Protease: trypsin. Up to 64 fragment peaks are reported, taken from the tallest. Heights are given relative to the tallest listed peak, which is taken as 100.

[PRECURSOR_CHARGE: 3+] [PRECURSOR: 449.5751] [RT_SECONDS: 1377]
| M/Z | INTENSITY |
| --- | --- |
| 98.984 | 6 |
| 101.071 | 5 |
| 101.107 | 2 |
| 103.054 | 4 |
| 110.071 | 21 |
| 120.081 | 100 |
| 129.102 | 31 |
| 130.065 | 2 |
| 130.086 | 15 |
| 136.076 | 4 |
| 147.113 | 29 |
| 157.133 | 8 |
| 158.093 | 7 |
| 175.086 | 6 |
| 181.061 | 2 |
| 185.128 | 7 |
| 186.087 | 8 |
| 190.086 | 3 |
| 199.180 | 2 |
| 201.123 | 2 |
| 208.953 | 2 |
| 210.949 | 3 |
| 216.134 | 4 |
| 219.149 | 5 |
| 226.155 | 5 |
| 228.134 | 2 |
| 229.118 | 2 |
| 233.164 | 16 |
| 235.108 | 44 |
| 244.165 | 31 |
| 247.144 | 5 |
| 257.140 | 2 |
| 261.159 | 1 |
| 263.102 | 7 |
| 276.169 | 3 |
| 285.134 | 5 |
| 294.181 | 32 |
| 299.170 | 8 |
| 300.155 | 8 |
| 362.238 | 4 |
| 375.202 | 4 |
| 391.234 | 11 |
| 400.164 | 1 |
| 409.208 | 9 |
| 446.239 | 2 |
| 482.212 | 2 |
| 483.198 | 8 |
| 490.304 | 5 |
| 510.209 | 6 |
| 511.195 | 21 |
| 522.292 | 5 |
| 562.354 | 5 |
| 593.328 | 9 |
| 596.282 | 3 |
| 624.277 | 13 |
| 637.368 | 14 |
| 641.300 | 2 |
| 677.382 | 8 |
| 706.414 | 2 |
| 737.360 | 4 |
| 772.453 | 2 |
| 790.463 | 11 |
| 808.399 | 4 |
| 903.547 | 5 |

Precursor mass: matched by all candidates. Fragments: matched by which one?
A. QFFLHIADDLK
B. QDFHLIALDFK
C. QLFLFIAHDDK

QDFHLIALDFK, listed as B. Matched b and y ions: 1 for A, 7 for B and 1 for C.

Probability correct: 0.99
What each peak is: a1 = 101.071 | immonium K = 101.107 | immonium H = 110.071 | immonium F = 120.081 | y1-H2O = 129.102 | y1-NH3 = 130.086 | y1 = 147.113 | internal IA-CO = 157.133 | internal IA = 185.128 | internal LD-CO = 201.123 | internal LD = 229.118 | internal DF-CO = 235.108 | internal FH-CO = 257.140 | internal DF = 263.102 | y2-H2O = 276.169 | internal FH = 285.134 | y2 = 294.181 | internal ALD = 300.155 | internal DFH = 400.164 | y3 = 409.208 | b4-H2O = 510.209 | b4-NH3 = 511.195 | y4 = 522.292 | y5 = 593.328 | b5-NH3 = 624.277 | b5 = 641.300 | y6 = 706.414 | b6-NH3 = 737.360 | b7-NH3 = 808.399